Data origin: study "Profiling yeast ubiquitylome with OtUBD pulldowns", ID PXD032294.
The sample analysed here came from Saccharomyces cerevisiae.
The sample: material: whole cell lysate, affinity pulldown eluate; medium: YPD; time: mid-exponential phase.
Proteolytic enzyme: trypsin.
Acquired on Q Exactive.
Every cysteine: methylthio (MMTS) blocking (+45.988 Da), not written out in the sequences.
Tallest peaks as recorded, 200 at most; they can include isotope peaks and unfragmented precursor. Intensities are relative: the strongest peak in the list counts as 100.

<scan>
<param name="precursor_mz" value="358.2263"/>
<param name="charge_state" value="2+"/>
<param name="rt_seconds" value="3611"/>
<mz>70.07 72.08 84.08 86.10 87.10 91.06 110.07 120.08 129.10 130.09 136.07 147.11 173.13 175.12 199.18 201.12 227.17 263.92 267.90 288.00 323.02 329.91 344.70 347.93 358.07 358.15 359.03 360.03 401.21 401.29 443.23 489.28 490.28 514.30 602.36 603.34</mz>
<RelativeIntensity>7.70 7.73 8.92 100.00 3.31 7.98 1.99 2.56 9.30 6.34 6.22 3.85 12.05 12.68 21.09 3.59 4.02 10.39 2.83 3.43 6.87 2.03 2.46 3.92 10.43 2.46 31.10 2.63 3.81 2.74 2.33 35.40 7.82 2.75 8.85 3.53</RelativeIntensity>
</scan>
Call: ILSGLGR (fair, 80%)
Matched peaks: 86.10 = immonium L/I, 489.28 = y5, 199.18 = a2, 175.12 = y1, 173.13 = internal-LS-CO, 602.36 = y6, 490.28 = y5 13C, 227.17 = b2, 201.12 = internal-LS, 87.10 = immonium L/I 13C